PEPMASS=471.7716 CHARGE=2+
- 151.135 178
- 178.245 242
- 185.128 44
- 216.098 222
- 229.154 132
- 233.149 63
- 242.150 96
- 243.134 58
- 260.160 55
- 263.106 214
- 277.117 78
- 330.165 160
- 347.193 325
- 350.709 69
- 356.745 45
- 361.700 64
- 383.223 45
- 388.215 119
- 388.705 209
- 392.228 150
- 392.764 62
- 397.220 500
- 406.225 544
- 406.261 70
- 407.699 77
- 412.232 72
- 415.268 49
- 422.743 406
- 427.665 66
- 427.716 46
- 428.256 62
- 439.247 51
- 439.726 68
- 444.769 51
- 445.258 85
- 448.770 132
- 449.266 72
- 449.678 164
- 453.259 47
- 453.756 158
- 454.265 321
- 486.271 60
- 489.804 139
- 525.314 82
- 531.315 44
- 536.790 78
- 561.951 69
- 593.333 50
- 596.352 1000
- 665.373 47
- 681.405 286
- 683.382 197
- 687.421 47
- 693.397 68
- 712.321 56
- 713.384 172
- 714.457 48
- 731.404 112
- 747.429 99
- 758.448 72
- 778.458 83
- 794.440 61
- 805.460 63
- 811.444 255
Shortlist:
  SPARLASQL	secure, 99%
Modifications: none; Calculated monoisotopic mass: 941.5294 Da; Error: -0.8 ppm; Bonds covered: 8 of 8; Protein match: Protein FAM131A (FAM131A, Q6UXB0); Protein positions: 267-275; Organism: Homo sapiens; Precursor neutral mass: 941.529 Da
Marked peaks: 596.352 (b6); 406.225 (b8 2+); 397.220 (b8-H2O 2+); 347.193 (y3); 811.444 (b8); 683.382 (b7); 330.165 (y3-NH3); 242.150 (y2-H2O); 525.314 (b5); 758.448 (y7); 412.232 (b4); 428.256 (y8 2+); 243.134 (y2-NH3); 260.160 (y2); 687.421 (y6); 665.373 (b7-H2O); 531.315 (y5)

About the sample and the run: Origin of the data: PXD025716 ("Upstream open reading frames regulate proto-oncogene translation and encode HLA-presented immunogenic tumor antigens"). The sample under study is from Homo sapiens. The sample: material: CD34-enriched hematopoietic progenitor cells from mobilized blood; clinical group: benign (no hematological malignancy); extract: HLA class I peptides (W6/32 immunoaffinity); method: nano-LC-MS/MS, Orbitrap Fusion Lumos, CID, positive. Proteolytic digestion was not part of the sample preparation. Which fragmentation method? CID.